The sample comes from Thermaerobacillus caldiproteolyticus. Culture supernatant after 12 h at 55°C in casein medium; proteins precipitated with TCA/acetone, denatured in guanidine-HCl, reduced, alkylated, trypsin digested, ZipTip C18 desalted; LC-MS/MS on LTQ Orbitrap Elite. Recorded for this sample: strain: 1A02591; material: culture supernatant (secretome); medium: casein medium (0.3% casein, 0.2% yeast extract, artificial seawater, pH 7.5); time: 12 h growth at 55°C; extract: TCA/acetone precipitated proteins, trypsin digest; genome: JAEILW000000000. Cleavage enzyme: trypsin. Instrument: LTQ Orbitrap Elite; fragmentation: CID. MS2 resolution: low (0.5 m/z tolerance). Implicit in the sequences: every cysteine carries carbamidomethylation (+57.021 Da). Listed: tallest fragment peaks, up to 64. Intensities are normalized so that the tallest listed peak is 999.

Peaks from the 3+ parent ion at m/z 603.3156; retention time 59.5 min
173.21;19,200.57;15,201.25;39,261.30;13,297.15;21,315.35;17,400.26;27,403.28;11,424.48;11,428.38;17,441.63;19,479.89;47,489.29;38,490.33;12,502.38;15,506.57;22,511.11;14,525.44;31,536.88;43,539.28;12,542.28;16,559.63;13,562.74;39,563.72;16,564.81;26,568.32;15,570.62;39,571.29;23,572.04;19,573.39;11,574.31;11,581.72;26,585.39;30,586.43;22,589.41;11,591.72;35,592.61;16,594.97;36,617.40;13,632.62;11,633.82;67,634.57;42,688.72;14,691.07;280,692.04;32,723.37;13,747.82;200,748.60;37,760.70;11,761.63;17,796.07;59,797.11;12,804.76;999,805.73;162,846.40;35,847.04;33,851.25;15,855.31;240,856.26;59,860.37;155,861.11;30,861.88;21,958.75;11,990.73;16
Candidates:
- VTNLNAALEGHADLQNK 99%
Formula: C76H126N24O27 | Calculated mass: 1806.9224 Da | Bond coverage: 7 of 16 | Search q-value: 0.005 | Observed mass: 1806.925 Da
Assigned peaks: [(506.57, "y9^2"), (562.74, "y10^2"), (633.82, "y12^2"), (691.07, "y13^2"), (747.82, "y14^2"), (804.76, "y15^2"), (855.31, "y16^2"), (201.25, "b2"), (297.15, "b3-H2O"), (400.26, "a4")]